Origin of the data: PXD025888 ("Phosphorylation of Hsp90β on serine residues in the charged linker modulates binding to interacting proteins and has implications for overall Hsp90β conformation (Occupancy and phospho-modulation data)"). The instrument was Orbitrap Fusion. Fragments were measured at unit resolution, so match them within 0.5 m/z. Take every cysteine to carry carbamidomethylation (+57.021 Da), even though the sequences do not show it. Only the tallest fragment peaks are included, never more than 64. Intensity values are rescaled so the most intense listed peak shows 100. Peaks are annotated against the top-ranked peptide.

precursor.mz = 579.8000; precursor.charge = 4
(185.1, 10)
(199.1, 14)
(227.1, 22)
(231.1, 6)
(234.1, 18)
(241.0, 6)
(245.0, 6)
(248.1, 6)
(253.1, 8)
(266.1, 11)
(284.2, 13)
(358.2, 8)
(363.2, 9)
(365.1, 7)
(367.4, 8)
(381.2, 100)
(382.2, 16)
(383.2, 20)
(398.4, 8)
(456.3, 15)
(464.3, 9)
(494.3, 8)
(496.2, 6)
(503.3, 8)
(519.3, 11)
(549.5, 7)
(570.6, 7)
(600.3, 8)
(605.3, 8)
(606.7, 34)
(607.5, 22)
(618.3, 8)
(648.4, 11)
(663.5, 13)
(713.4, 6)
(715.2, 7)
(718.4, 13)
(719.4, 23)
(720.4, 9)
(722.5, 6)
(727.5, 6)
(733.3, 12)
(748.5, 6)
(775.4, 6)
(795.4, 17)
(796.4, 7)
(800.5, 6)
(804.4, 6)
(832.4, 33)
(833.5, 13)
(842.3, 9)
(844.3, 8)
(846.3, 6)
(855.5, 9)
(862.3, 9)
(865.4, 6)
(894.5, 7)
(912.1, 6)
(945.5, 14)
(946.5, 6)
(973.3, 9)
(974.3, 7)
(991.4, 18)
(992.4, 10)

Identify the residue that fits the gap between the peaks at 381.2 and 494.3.
Difference 113.1, in line with leucine or isoleucine (L/I) (residue mass 113.1).

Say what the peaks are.
284.2 y2 +EK(+8), 381.2 y3 +P, 494.3 y4 +I, 865.4 y7 +EEL, 606.7 y11++, 663.5 y12++ +I, 503.3 b4, 618.3 b5 +D, 733.3 b6 +D, 367.4 b6++, 862.3 b7 +E, 991.4 b8 +E, 496.2 b8++, 855.5 b15++, 912.1 b16++ +L, 266.1 y2-H2O, 363.2 y3-H2O, 718.4 y6-H2O, 600.3 b5-H2O, 844.3 b7-H2O, 973.3 b8-H2O, 846.3 b15-H2O++, 382.2 y3 isotope, 992.4 b8 isotope

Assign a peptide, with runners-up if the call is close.
K(+8)K(+8)DDDDEEIGGPK(+8)EELIPEK(+8) (confidence 99%)

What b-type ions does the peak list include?
b4, b5, b6, b7, b8, b15 and b16.

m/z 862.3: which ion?
The peak at m/z 862.3 is b7: the first 7 residues (KKDDDDE), charge 1+.

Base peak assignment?
m/z 381.2: y3, the last 3 residues (PEK), charge 1+.